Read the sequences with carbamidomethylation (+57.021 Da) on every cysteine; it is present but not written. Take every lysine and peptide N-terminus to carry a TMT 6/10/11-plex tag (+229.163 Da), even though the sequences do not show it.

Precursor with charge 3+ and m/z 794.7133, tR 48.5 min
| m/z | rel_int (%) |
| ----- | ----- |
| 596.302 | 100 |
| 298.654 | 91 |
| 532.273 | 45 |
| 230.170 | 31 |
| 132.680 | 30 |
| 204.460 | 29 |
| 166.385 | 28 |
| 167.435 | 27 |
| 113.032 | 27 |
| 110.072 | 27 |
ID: DHNVQYSSFDILSDEEVR
ID confidence: toss-up
Next best: n/a
Ions assigned: 532.273 = y4, 596.302 = b3, 298.654 = b3++, 110.072 = imm(H), 230.170 = whole tag

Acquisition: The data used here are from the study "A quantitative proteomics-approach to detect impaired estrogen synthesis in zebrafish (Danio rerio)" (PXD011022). The sample is from Danio rerio. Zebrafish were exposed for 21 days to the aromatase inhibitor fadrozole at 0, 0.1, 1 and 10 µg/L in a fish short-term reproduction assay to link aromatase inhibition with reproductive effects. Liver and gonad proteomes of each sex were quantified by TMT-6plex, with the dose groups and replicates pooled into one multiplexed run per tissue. Sample conditions: material: testis; time: 21 days exposure. Digestion protease: trypsin. Spectra from Q Exactive.